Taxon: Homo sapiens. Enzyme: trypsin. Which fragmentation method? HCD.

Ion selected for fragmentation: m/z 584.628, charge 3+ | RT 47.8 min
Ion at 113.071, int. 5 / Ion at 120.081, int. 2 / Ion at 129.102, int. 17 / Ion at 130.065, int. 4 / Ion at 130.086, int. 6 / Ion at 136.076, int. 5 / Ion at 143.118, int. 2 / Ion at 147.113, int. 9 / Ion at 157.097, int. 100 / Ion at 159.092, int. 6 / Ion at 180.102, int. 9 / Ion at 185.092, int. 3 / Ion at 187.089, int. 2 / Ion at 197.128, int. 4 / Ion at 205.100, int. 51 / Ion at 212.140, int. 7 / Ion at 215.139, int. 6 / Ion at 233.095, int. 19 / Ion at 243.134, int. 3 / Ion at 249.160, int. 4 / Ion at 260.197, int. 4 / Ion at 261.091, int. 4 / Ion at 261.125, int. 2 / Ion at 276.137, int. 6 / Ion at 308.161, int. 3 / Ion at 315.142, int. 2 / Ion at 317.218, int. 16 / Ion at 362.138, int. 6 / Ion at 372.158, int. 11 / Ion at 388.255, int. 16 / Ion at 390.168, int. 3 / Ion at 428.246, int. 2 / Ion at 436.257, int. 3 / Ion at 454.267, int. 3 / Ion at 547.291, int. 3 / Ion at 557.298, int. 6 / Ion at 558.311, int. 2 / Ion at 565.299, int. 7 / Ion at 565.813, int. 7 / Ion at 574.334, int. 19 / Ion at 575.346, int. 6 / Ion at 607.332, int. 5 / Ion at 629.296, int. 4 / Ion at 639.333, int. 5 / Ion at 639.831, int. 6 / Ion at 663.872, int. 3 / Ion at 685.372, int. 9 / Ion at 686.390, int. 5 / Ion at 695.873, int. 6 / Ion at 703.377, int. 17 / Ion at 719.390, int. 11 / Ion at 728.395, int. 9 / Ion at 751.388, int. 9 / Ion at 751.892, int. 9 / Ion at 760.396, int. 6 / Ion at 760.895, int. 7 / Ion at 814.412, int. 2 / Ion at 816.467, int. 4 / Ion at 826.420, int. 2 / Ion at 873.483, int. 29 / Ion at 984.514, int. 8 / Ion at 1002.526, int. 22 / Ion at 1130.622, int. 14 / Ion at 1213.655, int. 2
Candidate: TMELM[Oxidation]KEGLEWAGLK (high, 99%)
Chemical formula: C77H126N18O24S2 | Theoretical neutral mass: 1750.8634 Da | Organism: Homo sapiens | Measured neutral mass: 1750.862 Da
Ions assigned:
Ion at 113.071, int. 5 "?" / Ion at 120.081, int. 2 "?" / Ion at 129.102, int. 17 "y1-H2O" / Ion at 130.065, int. 4 "?" / Ion at 130.086, int. 6 "y1-NH3" / Ion at 136.076, int. 5 "?" / Ion at 143.118, int. 2 "?" / Ion at 147.113, int. 9 "y1" / Ion at 157.097, int. 100 "?" / Ion at 159.092, int. 6 "imm(W)" / Ion at 180.102, int. 9 "?" / Ion at 185.092, int. 3 "?" / Ion at 187.089, int. 2 "?" / Ion at 197.128, int. 4 "?" / Ion at 205.100, int. 51 "a2" / Ion at 212.140, int. 7 "?" / Ion at 215.139, int. 6 "internal EL-CO" / Ion at 233.095, int. 19 "b2" / Ion at 243.134, int. 3 "internal EL" / Ion at 249.160, int. 4 "?" / Ion at 260.197, int. 4 "y2" / Ion at 261.091, int. 4 "internal ME" / Ion at 261.125, int. 2 "internal LM[Oxidation]" / Ion at 276.137, int. 6 "internal M[Oxidation]K" / Ion at 308.161, int. 3 "?" / Ion at 315.142, int. 2 "internal WAG" / Ion at 317.218, int. 16 "y3" / Ion at 362.138, int. 6 "b3" / Ion at 372.158, int. 11 "internal ELM[Oxidation]-H2O" / Ion at 388.255, int. 16 "y4" / Ion at 390.168, int. 3 "internal ELM[Oxidation]" / Ion at 428.246, int. 2 "?" / Ion at 436.257, int. 3 "?" / Ion at 454.267, int. 3 "?" / Ion at 547.291, int. 3 "?" / Ion at 557.298, int. 6 "?" / Ion at 558.311, int. 2 "?" / Ion at 565.299, int. 7 "?" / Ion at 565.813, int. 7 "y10++" / Ion at 574.334, int. 19 "y5" / Ion at 575.346, int. 6 "?" / Ion at 607.332, int. 5 "y11-CH4SO++" / Ion at 629.296, int. 4 "?" / Ion at 639.333, int. 5 "y11++" / Ion at 639.831, int. 6 "y11++ M+1" / Ion at 663.872, int. 3 "y12-CH4SO++" / Ion at 685.372, int. 9 "y6-H2O" / Ion at 686.390, int. 5 "?" / Ion at 695.873, int. 6 "y12++" / Ion at 703.377, int. 17 "y6" / Ion at 719.390, int. 11 "?" / Ion at 728.395, int. 9 "y13-CH4SO++" / Ion at 751.388, int. 9 "y13-H2O++" / Ion at 751.892, int. 9 "y13-H2O++ M+1" / Ion at 760.396, int. 6 "y13++" / Ion at 760.895, int. 7 "y13++ M+1" / Ion at 814.412, int. 2 "?" / Ion at 816.467, int. 4 "y7" / Ion at 826.420, int. 2 "?" / Ion at 873.483, int. 29 "y8" / Ion at 984.514, int. 8 "y9-H2O" / Ion at 1002.526, int. 22 "y9" / Ion at 1130.622, int. 14 "y10" / Ion at 1213.655, int. 2 "y11-CH4SO"